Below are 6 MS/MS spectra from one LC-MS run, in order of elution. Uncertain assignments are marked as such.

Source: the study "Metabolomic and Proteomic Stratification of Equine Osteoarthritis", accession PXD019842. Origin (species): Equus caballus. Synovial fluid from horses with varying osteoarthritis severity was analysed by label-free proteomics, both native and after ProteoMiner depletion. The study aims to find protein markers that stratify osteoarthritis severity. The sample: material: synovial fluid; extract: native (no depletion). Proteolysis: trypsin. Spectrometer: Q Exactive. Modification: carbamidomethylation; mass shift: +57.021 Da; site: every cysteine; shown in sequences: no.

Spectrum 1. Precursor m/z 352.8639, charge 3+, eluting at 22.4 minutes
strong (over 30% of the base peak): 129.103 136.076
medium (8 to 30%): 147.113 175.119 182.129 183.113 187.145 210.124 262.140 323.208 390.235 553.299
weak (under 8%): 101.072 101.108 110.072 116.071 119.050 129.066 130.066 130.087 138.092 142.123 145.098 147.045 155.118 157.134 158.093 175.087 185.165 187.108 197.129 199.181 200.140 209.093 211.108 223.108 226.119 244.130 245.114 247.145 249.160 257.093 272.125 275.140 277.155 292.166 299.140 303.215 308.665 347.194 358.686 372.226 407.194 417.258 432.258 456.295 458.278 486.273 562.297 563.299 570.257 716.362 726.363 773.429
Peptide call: QVLYYKDK, probability 99%
Monoisotopic mass: 1055.5651 Da | Share of listed intensity explained: 63%
What each peak is: a1 = 101.072; Imm-K = 101.108; y1-H2O = 129.103; y1-NH3 = 130.087; Imm-Y = 136.076; y1 = 147.113; y3-NH3^2 = 187.108; a2 = 200.140; b2-H2O = 210.124; b2-NH3 = 211.108; y2-H2O = 244.130; y2-NH3 = 245.114; y2 = 262.140; y4^2 = 277.155; int(YK) = 292.166; b3-H2O = 323.208; y5^2 = 358.686; y3-H2O = 372.226; y3 = 390.235; int(YKD) = 407.194; b4-H2O = 486.273; y4 = 553.299; int(YYKD) = 570.257; y5 = 716.362

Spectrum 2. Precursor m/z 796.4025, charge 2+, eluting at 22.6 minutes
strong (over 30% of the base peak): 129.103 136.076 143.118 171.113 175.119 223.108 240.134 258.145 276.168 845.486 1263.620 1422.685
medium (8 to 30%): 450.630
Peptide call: AVSASDSEKQALETR, probability 90%
Monoisotopic mass: 1590.7849 Da | Share of listed intensity explained: 69%
What each peak is: a2 = 143.118; b2 = 171.113; y1 = 175.119; b3-H2O = 240.134; b3 = 258.145; y2 = 276.168; y7 = 845.486; y11 = 1263.620

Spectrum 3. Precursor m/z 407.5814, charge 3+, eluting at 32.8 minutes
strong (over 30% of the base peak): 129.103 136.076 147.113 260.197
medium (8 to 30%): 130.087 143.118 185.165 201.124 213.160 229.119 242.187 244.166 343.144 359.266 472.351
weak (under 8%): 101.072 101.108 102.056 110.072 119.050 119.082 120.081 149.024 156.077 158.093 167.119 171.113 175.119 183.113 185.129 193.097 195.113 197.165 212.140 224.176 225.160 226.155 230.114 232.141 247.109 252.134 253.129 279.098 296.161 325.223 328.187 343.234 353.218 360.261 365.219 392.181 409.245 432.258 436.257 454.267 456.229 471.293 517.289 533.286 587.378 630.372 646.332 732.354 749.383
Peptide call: KLTQYDLVIK, probability 99%
Monoisotopic mass: 1219.7176 Da | Share of listed intensity explained: 71%
What each peak is: Imm-Q = 101.072; a1 = 101.108; y1-H2O = 129.103; y1-NH3 = 130.087; Imm-Y = 136.076; y1 = 147.113; int(LV-CO) = 185.165; int(DL-CO) = 201.124; int(LV) = 213.160; b2-H2O = 224.176; b2-NH3 = 225.160; int(DL) = 229.119; int(TQ) = 230.114; b2 = 242.187; y2 = 260.197; int(YD) = 279.098; b3-H2O = 325.223; int(DLV) = 328.187; b3 = 343.234; y3 = 359.266; int(YDL) = 392.181; b4-NH3 = 454.267; b4 = 471.293; y4 = 472.351; y5 = 587.378; b6-NH3 = 732.354; b6 = 749.383

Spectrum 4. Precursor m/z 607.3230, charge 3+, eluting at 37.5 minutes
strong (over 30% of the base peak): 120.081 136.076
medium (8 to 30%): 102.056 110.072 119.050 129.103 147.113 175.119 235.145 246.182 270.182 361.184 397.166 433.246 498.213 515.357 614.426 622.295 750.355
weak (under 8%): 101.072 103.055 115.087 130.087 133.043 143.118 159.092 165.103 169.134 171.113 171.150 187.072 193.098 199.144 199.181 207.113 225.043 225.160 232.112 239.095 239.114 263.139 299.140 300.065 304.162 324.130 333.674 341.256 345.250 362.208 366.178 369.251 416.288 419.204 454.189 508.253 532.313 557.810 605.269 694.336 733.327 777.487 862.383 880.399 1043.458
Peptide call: CVHTPVEGYYVVAVVK, probability 99%
Monoisotopic mass: 1818.9338 Da | Share of listed intensity explained: 61%
What each peak is: Imm-E = 102.056; Imm-H = 110.072; y1-H2O = 129.103; y1-NH3 = 130.087; a1 = 133.043; Imm-Y = 136.076; int(VA-CO) = 143.118; y1 = 147.113; int(VA) = 171.113; int(VV-CO) = 171.150; int(EG) = 187.072; int(VV) = 199.144; a2 = 232.112; int(YV-CO) = 235.145; int(HT) = 239.114; y2 = 246.182; int(YV) = 263.139; int(VVA) = 270.182; y3 = 345.250; int(YVV) = 362.208; int(VVAV) = 369.251; b3 = 397.166; y4 = 416.288; int(YVVA) = 433.246; b4 = 498.213; y5 = 515.357; y6 = 614.426; b6 = 694.336; y7 = 777.487; b8-H2O = 862.383; b8 = 880.399; b9 = 1043.458

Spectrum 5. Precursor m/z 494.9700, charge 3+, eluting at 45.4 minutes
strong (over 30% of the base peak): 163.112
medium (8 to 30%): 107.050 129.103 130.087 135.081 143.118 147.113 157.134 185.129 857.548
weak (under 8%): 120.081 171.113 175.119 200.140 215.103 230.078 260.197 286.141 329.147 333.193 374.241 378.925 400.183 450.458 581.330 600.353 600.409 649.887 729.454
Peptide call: LAVDNIKELLNIK, probability 99%
Monoisotopic mass: 1481.8817 Da | Share of listed intensity explained: 41%
What each peak is: y1-H2O = 129.103; y1-NH3 = 130.087; y1 = 147.113; a2 = 157.134; b2 = 185.129; y2 = 260.197; int(AVD) = 286.141; int(VDN) = 329.147; y3 = 374.241; int(AVDN) = 400.183; y10^2 = 600.353; y5 = 600.409; y11^2 = 649.887; y6 = 729.454; y7 = 857.548

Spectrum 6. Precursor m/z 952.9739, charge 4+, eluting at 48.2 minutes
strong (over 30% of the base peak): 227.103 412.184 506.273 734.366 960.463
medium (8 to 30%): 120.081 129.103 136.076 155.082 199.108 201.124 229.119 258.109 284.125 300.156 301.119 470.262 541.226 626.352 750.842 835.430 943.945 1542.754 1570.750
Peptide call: EVALGVGIPGDSIVTLADRGECVPGEQEPEPMPFSR, probability 60%
What each peak is: Imm-F = 120.081; int(PG) = 155.082; int(EP-CO) = 199.108; a2 = 201.124; int(EP) = 227.103; b2 = 229.119; int(EQ) = 258.109; int(PGE) = 284.125; b3 = 300.156; int(PGEQ) = 412.184; b5 = 470.262; y4 = 506.273; int(PGEQE) = 541.226; b7 = 626.352; y6 = 734.366; y13^2 = 750.842; y8 = 960.463